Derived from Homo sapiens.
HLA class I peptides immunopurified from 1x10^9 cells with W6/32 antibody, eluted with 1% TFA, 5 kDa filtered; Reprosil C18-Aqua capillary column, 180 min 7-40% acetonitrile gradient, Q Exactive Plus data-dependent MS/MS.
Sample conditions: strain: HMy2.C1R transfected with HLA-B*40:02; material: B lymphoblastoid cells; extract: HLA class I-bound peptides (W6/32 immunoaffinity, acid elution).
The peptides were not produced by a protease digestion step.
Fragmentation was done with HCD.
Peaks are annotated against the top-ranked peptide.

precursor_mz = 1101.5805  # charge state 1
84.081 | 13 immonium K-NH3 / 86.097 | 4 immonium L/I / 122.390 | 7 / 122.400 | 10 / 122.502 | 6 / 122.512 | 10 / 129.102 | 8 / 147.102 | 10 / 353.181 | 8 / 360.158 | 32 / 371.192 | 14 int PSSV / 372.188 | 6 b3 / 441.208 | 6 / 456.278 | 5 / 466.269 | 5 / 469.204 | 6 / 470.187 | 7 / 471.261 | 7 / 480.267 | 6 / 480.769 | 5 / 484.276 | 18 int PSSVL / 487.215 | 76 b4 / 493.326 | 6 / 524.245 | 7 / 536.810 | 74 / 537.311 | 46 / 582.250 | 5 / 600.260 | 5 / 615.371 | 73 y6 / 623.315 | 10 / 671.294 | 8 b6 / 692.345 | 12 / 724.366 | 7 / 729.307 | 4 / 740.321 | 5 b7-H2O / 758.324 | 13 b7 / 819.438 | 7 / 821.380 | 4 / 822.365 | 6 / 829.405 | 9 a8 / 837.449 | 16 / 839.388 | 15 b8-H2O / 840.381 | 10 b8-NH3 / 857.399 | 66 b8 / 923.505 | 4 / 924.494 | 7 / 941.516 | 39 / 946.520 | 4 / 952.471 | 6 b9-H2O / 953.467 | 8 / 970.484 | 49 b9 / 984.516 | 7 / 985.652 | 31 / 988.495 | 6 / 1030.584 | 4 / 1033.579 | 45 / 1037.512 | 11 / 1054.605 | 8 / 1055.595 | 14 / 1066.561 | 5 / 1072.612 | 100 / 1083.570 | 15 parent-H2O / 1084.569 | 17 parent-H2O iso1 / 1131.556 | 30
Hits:
1. KENDPSSVLL (prob. 0.99)
Monoisotopic mass: 1100.5714 Da | Mass error: +1.7 ppm | Matched intensity: 38% | Source protein: Ras-related protein Rab-34 (RAB34, Q9BZG1) | Location: 152-161 | Measured neutral mass: 1100.573 Da | Residues whose order the peaks leave open: K1-N3, P5-S6